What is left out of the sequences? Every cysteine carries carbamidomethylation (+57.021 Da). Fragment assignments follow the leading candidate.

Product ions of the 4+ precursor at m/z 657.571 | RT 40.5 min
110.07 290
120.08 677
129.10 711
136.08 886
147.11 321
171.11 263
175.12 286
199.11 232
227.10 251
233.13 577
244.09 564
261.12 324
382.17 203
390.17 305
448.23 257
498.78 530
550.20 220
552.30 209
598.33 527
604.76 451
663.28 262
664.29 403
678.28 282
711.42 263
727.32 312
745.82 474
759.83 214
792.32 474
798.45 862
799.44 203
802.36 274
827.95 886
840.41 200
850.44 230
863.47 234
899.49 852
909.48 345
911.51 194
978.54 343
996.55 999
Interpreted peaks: {"147.11": "y1 +K", "598.33": "y5", "711.42": "y6 +L", "798.45": "y7 +S", "899.49": "y8 +T", "996.55": "y9 +P", "498.78": "y9(2+)", "261.12": "b2 +PY", "390.17": "b3 +E", "550.20": "b4 +C", "663.28": "b5 +L", "792.32": "b6 +E", "604.76": "b10(2+)", "678.28": "b11(2+) +F", "759.83": "b12(2+) +Y", "129.10": "y1-H2O", "978.54": "y9-H2O", "909.48": "y16-H2O(2+)", "233.13": "a2", "171.11": "int. PT-CO", "199.11": "int. PT", "382.17": "int. AFY", "110.07": "imm(H)", "120.08": "imm(F)", "136.08": "imm(Y)"}
Assignment: PYECLECGKAFYLPTSLNTHVK
Conf.: 99%
Calculated monoisotopic mass: 2626.2560 Da
Share of listed intensity explained: 70%
Measured neutral mass: 2626.255 Da
Order not shown by the fragments: P1-Y2, C7-A10, N18-V21

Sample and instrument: Recorded for this sample: run type: standard. Fragmentation was carried out by HCD. The peptides are synthetic standards.